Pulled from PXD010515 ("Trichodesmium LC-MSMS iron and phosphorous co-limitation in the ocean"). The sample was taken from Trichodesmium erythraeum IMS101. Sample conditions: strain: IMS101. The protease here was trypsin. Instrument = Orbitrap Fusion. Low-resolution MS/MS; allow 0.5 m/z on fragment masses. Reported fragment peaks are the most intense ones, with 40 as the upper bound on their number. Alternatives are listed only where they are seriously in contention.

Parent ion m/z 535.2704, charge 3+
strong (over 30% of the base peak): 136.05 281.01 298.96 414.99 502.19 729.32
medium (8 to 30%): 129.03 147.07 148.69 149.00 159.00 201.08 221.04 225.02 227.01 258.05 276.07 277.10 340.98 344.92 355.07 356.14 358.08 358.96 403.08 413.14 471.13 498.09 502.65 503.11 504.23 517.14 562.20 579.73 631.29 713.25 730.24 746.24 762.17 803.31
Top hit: NQDIAGYLGGLPEEK (confidence 99%)
Calculated monoisotopic mass: 1602.7890 Da; Precursor mass error: +0.3 ppm; Explained intensity: 32%; Bonds covered: 5 of 14; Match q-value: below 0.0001
Assigned peaks:
y(1)-H2O	129.03
Imm-Y	136.05
y(1)	147.07
b(2)-H2O	225.02
y(2)-H2O	258.05
y(2)	276.07
b(3)	358.08
b(4)	471.13
y(4)	502.19
y(7) or b(14)++	729.32